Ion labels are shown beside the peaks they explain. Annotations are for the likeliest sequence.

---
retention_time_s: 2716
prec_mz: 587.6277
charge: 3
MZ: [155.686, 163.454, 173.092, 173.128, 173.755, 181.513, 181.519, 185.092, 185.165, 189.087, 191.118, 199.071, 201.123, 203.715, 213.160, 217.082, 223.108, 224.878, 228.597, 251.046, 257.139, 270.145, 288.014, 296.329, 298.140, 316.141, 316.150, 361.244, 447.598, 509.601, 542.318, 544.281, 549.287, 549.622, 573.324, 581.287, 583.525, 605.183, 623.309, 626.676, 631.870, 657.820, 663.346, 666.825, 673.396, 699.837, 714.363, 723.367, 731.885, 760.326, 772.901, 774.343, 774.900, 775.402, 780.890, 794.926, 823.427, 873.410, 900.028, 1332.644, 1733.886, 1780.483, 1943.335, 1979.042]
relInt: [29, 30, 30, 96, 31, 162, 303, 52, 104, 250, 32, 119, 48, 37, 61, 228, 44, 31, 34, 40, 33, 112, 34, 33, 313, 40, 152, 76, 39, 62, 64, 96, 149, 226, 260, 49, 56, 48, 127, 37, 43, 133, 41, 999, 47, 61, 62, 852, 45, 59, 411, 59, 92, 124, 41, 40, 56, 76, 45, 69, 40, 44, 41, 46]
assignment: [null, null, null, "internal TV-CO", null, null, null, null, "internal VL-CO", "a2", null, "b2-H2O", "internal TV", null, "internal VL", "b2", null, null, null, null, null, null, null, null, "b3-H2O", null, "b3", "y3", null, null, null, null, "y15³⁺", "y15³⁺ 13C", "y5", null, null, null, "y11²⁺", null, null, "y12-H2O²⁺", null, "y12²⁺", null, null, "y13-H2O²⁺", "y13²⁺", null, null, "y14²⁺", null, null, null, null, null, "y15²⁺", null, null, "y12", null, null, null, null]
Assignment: DTVLSASYDHVPDTLK (confidence 99%)
Modified residues: none | Chemical formula: C77H121N19O28 | Precursor mass error: -0.9 ppm | Matched intensity: 66% | Bonds covered: 7 of 15 | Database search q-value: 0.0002 | Protein: Cyclic nucleotide-binding domain-containing protein (CHLRE_02g093850v5, A0A2K3E1G8) | Taxon: Chlamydomonas reinhardtii | Stretches of unproven order: A6-V11, P12-D13, T14-K16

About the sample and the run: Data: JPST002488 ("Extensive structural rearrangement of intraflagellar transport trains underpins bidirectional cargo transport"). Taxonomy: Chlamydomonas reinhardtii. Sample details: strain: CC-4422 (dhc1b-3, mt+); genotype: dhc1b-3 temperature-sensitive dynein-2 heavy chain mutant; material: cilia; treatment: 34 °C for 10 hours, in situ DSSO cross-linking; medium: Tris-acetate-phosphate (TAP); extract: DSSO cross-linked peptides, size exclusion chromatography fraction; fraction: SEC C4. Proteins were cut into peptides with trypsin. For these measurements the instrument was Orbitrap Eclipse.